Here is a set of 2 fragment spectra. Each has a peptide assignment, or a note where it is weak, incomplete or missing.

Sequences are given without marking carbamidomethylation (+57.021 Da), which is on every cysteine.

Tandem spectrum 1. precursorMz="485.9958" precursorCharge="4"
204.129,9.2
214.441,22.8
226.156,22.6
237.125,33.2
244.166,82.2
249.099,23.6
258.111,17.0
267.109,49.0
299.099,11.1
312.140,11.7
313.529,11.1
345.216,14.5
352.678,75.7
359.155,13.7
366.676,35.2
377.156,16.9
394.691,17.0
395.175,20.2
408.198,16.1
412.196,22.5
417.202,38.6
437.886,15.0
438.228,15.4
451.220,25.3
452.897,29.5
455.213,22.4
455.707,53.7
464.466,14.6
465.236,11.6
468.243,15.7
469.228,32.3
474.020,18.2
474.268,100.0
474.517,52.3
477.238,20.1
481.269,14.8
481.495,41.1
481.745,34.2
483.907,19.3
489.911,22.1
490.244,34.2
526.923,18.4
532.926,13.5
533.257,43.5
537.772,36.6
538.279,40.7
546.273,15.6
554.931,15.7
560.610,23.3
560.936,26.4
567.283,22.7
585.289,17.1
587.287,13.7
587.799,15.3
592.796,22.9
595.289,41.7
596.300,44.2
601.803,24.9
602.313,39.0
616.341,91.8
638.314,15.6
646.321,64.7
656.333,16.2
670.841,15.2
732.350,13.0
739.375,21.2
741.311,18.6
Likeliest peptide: HEQK(lac)HTLQQHQETPK
Assignment confidence: favoured
Marked peaks:
226.156  y(2)-H2O
244.166  y(2)
249.099  b(2)-H2O
267.109  b(2)
345.216  y(3)
359.155  internal-QET
366.676  b(5) 2+
377.156  b(3)-H2O
395.175  b(3)
408.198  b(6)-H2O 2+
417.202  b(6) 2+
465.236  b(7)-NH3 2+
474.268  y(4)
481.495  precursor-H2O 4+
481.745  precursor-NH3 4+
489.911  b(11) 3+
490.244  b(11) 3+ 13C
532.926  b(12) 3+
537.772  b(8) 2+
546.273  y(9)-NH3 2+
585.289  y(5)-NH3
592.796  b(9)-H2O 2+
595.289  b(4)
601.803  b(9) 2+
602.313  y(5)
732.350  b(5)
739.375  y(6)

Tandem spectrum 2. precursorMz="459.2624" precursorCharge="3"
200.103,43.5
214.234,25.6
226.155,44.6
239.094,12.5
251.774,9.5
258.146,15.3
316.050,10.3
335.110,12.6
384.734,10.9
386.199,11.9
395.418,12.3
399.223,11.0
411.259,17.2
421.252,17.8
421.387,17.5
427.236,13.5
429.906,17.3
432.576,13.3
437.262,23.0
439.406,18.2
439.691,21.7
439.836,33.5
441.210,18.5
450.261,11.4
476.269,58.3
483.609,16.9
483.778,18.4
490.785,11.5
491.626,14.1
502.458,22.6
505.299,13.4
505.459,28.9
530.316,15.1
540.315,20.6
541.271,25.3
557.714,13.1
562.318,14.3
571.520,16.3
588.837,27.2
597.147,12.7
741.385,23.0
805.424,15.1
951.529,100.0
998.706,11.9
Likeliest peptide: AQPKPLK(lac)HEQK
Assignment confidence: probable
Marked peaks:
200.103  b(2)
258.146  y(2)-NH3
386.199  y(3)-H2O
411.259  internal-PLK(lac)
476.269  y(7) 2+
540.315  y(8) 2+
541.271  y(4)
588.837  y(9) 2+
741.385  y(5)
805.424  internal-PLK(lac)HEQ
951.529  y(7)

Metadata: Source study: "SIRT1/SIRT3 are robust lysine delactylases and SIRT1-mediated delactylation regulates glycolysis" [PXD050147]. Source organism: Homo sapiens. Protein cleavage by trypsin. Precursors were fragmented using HCD; instrument: Q Exactive HF.